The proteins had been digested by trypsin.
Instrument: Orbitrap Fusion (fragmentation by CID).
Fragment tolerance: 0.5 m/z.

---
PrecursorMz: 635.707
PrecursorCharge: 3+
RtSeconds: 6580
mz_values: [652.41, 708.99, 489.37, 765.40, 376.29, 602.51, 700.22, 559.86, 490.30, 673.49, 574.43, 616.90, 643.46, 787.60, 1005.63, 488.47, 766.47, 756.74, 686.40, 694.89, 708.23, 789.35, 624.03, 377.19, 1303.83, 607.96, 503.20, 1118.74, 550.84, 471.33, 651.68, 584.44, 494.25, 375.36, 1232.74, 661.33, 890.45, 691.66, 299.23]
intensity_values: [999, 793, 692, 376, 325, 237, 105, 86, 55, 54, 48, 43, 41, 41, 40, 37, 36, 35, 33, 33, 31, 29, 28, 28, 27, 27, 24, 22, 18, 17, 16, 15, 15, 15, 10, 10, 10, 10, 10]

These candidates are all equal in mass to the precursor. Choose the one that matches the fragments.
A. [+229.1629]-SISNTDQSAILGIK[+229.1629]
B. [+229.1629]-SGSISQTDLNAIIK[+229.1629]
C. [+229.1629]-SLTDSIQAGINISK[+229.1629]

Choose B, [+229.1629]-SGSISQTDLNAIIK[+229.1629]. Matched b and y ions stand at 3 for A, 14 for B and 1 for C.

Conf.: 0.99
Peak annotations: {"376.29": "y1", "377.19": "y1 iso1", "489.37": "y2", "490.30": "y2 iso1", "503.20": "b8^2", "559.86": "b9^2", "574.43": "b4", "602.51": "y3", "607.96": "b10-18^2", "616.90": "b10^2", "652.41": "b11^2", "673.49": "y4", "700.22": "b12-18^2", "708.99": "b12^2", "765.40": "b13^2", "787.60": "y5", "789.35": "b6", "890.45": "b7", "1005.63": "b8", "1118.74": "b9", "1232.74": "b10", "1303.83": "b11"}